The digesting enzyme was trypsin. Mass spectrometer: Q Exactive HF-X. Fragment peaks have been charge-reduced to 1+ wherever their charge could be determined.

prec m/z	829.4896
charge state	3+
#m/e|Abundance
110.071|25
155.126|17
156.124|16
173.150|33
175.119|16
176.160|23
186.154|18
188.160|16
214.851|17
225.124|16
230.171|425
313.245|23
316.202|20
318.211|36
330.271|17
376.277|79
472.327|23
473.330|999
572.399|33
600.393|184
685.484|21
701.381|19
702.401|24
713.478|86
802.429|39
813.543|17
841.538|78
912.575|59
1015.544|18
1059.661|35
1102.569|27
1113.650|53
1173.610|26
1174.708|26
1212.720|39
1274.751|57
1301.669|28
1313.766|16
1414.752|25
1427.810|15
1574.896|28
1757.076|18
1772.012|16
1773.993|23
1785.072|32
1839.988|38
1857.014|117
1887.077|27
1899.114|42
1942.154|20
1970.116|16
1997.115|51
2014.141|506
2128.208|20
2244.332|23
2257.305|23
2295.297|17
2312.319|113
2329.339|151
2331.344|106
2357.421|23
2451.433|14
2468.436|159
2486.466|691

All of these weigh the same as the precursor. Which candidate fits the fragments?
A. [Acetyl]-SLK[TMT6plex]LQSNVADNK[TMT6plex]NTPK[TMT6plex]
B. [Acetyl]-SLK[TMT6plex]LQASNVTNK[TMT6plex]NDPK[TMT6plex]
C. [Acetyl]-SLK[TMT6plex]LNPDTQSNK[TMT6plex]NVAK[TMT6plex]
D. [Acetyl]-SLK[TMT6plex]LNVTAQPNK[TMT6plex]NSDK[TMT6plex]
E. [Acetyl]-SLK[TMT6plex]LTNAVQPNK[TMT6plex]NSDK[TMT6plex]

Candidate B: [Acetyl]-SLK[TMT6plex]LQASNVTNK[TMT6plex]NDPK[TMT6plex]. Matches (b and y ions) = 12 for A, 21 for B, 7 for C, 7 for D and 7 for E.

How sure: almost certain, 99%
Fragment matches:
y1	376.277
y2	473.330
y4	702.401
y5	1059.661
y7	1274.751
y10	1574.896
y12	1773.993
y13	1887.077
y14	2244.332
y15	2357.421
b3	600.393
b4	713.478
b5	841.538
b6	912.575
b8	1113.650
b9	1212.720
b10	1313.766
b11	1427.810
b12	1785.072
b13	1899.114
b14	2014.141
b2-18	225.124
b14-17	1997.115
a3	572.399
a4	685.484
a5	813.543
a12	1757.076
precursor	2486.466
internal-NK[TMT6plex]ND	701.381
cleaved tag	230.171